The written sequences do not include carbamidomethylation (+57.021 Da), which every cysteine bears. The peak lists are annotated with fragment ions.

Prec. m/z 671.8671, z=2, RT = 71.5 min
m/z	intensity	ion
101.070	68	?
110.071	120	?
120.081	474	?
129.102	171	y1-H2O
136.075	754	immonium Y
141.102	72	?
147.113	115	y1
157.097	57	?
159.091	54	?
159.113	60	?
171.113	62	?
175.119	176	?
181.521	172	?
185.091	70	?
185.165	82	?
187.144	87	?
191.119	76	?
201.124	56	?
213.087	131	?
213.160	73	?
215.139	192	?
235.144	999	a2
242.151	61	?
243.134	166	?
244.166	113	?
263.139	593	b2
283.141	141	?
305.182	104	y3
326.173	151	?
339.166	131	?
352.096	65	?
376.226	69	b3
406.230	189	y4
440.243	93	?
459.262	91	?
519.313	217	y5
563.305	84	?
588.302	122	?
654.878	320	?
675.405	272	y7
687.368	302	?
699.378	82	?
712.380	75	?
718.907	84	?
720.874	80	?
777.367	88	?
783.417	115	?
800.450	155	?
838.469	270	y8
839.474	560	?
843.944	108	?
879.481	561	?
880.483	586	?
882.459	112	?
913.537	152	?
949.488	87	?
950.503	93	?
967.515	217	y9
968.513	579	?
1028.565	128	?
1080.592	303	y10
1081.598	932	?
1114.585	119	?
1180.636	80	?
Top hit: YVIEYGVLTGTK (very strong, 99%)
Mods: none | Calculated monoisotopic mass: 1341.7180 Da | Precursor error: +1.2 ppm | Matched intensity: 33% | From protein: High mobility group protein b1, putative (TGME49_247020, A0A125YL38) | Organism: Toxoplasma gondii | Precursor neutral mass: 1341.720 Da
Probable co-eluting peptide: FAPDLLVEGSAPK, 2+, precursor 672.37. Ions: y2 244.166, y6 588.302, y7 687.368, y8 800.450, y9 913.537, y10 1028.565

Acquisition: The sample originates from Toxoplasma gondii ME49. Experimental condition: strain: ME49; extract: in-gel tryptic digest. Enzyme used for proteolysis: trypsin. Instrument used: Orbitrap Eclipse.